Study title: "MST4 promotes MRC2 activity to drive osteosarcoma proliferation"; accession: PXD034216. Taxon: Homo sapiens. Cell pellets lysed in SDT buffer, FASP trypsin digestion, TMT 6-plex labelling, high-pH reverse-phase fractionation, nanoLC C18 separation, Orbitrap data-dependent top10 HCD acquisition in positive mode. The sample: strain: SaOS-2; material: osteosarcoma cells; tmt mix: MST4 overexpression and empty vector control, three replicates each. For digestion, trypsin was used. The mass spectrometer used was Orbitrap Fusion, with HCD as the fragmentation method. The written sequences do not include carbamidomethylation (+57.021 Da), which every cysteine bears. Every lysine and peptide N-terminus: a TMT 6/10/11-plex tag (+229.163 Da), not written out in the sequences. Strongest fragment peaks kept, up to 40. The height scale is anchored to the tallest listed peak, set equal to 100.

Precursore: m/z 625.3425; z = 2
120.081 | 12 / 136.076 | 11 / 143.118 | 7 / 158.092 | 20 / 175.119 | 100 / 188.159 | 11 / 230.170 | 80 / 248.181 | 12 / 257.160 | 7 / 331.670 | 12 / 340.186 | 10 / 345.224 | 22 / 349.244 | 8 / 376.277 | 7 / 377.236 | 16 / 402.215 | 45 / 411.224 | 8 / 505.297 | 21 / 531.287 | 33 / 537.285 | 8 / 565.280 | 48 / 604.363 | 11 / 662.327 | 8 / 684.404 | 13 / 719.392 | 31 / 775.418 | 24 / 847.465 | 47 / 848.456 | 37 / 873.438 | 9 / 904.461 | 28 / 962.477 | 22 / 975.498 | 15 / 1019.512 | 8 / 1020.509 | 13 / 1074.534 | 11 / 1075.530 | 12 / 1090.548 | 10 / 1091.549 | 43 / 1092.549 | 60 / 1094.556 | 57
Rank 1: FQVDENIR [90%]
PTMs: only the fixed ones | Precursor error: +3.1 ppm | Intensity explained: 38% | Backbone bonds with an ion: 6 of 7 | Organism: Homo sapiens
Assigned peaks: [(175.12, "y1"), (531.29, "y4"), (873.44, "y7"), (377.24, "b1"), (505.30, "b2"), (604.36, "b3"), (719.39, "b4"), (962.48, "b6"), (158.09, "y1-NH3"), (349.24, "a1"), (120.08, "imm. F"), (230.17, "whole tag")]
Likely co-fragmented peptide: GDYPLEAVR (2+), giving y3 345.22, b2 402.22, b3 565.28, y6 684.40, b5 775.42, y7 847.47, b6 904.46, b7 975.50